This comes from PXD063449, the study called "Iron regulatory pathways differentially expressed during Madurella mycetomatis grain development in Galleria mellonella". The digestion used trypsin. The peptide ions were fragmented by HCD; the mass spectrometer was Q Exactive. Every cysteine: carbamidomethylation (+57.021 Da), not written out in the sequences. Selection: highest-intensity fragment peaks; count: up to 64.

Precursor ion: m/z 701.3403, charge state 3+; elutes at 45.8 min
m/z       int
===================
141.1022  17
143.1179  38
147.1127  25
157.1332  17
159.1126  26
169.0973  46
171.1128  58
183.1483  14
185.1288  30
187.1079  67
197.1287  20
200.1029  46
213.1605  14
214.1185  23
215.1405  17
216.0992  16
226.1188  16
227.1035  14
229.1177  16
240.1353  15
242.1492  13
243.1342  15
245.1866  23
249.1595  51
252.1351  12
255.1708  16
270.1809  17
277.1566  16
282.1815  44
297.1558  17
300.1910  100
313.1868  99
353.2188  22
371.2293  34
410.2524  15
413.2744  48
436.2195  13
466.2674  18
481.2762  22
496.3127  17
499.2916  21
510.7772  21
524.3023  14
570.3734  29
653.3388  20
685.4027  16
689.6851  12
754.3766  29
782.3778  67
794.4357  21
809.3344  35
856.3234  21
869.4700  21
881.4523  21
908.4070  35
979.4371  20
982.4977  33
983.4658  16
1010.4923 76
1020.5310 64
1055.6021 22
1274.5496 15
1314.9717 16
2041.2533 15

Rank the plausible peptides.
RGPVNEEVELAVDEETGMK (99%)

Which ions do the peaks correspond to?
m/z 147.1127: y1
m/z 410.2524: b4
m/z 436.2195: y4
m/z 524.3023: b5
m/z 653.3388: b6
m/z 782.3778: b7
m/z 809.3344: y7
m/z 881.4523: b8
m/z 908.4070: y8
m/z 979.4371: y9
m/z 982.4977: a9
m/z 1010.4923: b9

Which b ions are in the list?
b4, b5, b6, b7, b8 and b9.

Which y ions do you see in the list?
y1, y4, y7, y8 and y9.

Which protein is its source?
ATP-dependent RNA helicase DDX42 (MMYC01_200648, A0A175WGF8), residues 154 to 172.

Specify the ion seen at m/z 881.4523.
You are looking at b8 at m/z 881.4523, which corresponds to the first 8 residues (RGPVNEEV), charge 1+.